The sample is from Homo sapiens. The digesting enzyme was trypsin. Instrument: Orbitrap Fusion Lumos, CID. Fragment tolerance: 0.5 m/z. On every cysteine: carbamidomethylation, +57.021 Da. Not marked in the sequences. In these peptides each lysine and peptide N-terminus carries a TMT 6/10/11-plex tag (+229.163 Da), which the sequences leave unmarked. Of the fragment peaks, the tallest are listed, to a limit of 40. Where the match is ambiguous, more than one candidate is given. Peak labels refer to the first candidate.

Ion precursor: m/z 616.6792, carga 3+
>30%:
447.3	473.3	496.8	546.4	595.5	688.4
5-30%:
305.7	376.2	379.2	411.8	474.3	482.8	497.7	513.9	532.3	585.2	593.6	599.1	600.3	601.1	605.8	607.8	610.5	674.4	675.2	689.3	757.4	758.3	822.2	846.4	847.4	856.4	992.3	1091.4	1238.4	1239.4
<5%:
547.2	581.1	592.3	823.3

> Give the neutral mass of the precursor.
1847.016 Da; that is (m/z − 1.00728) times 3.

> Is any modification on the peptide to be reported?
Negative.

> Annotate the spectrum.
376.2 → y1
473.3 → y2
610.5 → y3
305.7 → y3++
757.4 → y4
379.2 → y4++
856.4 → y5
513.9 → y7++
822.2 → b5
411.8 → b5++
447.3 → b6++
992.3 → b7
496.8 → b7++
1091.4 → b8
546.4 → b8++
1238.4 → b9
592.3 → y3-H2O
688.4 → y10++ or b10++
474.3 → y2 M+1
758.3 → y4 M+1
823.3 → b5 M+1
1239.4 → b9 M+1

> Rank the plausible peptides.
ENPHDAVVFHPK
Posterior probability: 0.99
Alternatives: none

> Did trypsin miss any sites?
Count: 0.